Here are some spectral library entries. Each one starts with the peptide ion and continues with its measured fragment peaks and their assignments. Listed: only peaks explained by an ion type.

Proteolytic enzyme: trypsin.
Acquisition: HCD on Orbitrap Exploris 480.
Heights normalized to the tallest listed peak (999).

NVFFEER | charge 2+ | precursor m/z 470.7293
120.081=230 = imm F
158.092=33 = y1-NH3
175.119=156 = y1
186.123=999 = a2
214.118=187 = b2
267.148=61 = internal-FF-CO
287.135=36 = y2-NH3
295.144=38 = internal-FF
304.161=215 = y2
361.185=36 = b3
433.203=97 = y3
580.272=342 = y4
710.316=40 = y5-NH3
727.340=985 = y5
Probability: 0.99

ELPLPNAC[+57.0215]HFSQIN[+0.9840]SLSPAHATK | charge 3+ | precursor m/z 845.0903
110.071=95 = imm H
183.149=642 = internal-LP-CO
211.144=318 = internal-LP
215.139=529 = a2
225.123=50 = b2-H2O
243.134=200 = b2
283.141=46 = internal-PNA
319.197=56 = y3
322.176=148 = b3-H2O
340.187=148 = b3
456.256=83 = y4
624.346=257 = y6
711.379=204 = y7
727.299=83 = internal-PNAC[+57.0215]HF
824.461=47 = y8
911.496=186 = y9
935.451=59 = y17(2+)
992.472=60 = y18(2+)
1026.520=251 = y10
1031.994=72 = y19-H2O(2+)
1032.492=168 = b9
1040.995=999 = y19(2+)
1097.538=82 = y20(2+)
1139.604=85 = y11
1146.064=276 = y21(2+)
1354.692=100 = y13
1501.758=66 = y14
Probability: 0.99